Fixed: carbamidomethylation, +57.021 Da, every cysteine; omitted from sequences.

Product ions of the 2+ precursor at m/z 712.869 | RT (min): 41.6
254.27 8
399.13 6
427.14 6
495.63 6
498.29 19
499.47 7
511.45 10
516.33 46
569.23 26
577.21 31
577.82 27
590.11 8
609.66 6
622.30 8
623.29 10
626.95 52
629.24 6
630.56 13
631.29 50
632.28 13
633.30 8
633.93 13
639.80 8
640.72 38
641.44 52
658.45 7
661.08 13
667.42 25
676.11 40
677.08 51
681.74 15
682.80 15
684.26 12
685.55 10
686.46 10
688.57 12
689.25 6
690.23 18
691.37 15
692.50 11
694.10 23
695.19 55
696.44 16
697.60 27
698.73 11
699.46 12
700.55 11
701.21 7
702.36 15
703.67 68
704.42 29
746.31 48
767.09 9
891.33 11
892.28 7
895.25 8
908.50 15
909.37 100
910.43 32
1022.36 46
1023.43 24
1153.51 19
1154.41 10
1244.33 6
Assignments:
y(4)-H2O or b(5)-H2O: 498.29
y(4): 516.33
y(9)^2: 577.21
y(10)^2: 626.95
y(5): 631.29
y(5) iso1: 632.28
prec-H2O^2: 703.67
y(6): 746.31
b(8)-H2O or y(7)-H2O: 891.33
y(7): 909.37
y(7) iso1: 910.43
y(8): 1022.36
y(8) iso1: 1023.43
y(9): 1153.51
y(9) iso1: 1154.41
Peptide call: ATVMLYDDSNK[Label:13C(6)]R[Label:13C(6)]
Confidence: near certain, 99%
Explained intensity: 42%
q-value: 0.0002
Species: Mus musculus
Order not shown by the fragments: A1-T2, S9-R12

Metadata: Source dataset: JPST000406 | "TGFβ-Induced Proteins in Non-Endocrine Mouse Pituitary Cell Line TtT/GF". Organism of origin: Mus musculus. Protease: trypsin. Mass spectrometer: LTQ Orbitrap. Fragments were measured at unit resolution, so match them within 0.5 m/z.